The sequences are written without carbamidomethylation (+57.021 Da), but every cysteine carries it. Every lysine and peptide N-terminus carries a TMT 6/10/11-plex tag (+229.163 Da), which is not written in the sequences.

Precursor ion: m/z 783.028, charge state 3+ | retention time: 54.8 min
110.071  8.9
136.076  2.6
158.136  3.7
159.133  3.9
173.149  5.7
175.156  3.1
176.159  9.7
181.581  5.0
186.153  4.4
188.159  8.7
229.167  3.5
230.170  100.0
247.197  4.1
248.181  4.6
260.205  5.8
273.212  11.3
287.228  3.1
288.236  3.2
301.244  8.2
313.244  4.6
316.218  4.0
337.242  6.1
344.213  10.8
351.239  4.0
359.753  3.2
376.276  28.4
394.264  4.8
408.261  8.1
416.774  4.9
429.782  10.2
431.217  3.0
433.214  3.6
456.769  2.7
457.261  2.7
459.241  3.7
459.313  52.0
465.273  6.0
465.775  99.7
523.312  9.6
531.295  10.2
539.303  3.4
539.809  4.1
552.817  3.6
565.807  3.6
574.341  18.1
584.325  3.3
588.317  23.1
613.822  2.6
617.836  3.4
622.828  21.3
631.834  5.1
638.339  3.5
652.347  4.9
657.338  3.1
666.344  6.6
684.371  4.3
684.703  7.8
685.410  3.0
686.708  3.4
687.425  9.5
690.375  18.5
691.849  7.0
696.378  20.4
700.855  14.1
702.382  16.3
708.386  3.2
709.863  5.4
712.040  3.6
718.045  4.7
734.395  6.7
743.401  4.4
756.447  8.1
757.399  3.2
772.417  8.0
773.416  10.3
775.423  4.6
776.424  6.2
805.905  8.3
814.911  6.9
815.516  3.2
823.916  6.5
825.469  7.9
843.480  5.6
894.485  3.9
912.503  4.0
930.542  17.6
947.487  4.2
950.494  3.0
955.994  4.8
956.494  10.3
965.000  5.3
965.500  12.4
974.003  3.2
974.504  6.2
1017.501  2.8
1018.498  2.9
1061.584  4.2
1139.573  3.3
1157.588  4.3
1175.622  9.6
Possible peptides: {"NKNDMNS[Phospho]SS[Phospho]LDM[Oxidation]K": "possible", "NKNDMNSS[Phospho]S[Phospho]LDM[Oxidation]K": "unlikely", "NKNDMNS[Phospho]S[Phospho]SLDM[Oxidation]K": "unlikely"}
These differ only in where the modification sits.
Taxon: Plasmodium falciparum
Measured neutral mass: 2346.062 Da
Matched peaks, assuming the first: 230.170 (whole tag); 316.218 (a1); 344.213 (b1); 351.239 (b2^2); 376.276 (y1); 408.261 (b3^2); 456.769 (b4-H2O^2); 457.261 (b4-NH3^2); 459.313 (y2-CH4SO); 465.775 (b4^2); 523.312 (y2); 531.295 (b5^2); 574.341 (y3-CH4SO); 588.317 (b6^2); 622.828 (b7-H3PO4^2); 638.339 (y3); 666.344 (b8-H3PO4^2); 687.425 (y4-CH4SO); 734.395 (y4-NH3); 815.516 (b3); 930.542 (b4); 1061.584 (b5); 1175.622 (b6)

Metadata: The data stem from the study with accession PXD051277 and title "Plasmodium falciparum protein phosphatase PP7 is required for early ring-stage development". Organism: Plasmodium falciparum 3D7. The study examines the role of the calcium-dependent phosphatase PP7 in asexual blood-stage Plasmodium falciparum using a rapamycin-inducible DiCre gene disruption line. Schizonts from vehicle (DMSO) and rapamycin-treated PP7-HA:loxP parasites (five replicates each) were pooled into one TMT10plex set for phosphoproteomics, so each run mixes both conditions. enzyme=trypsin. Run on Orbitrap Eclipse, fragmented with HCD.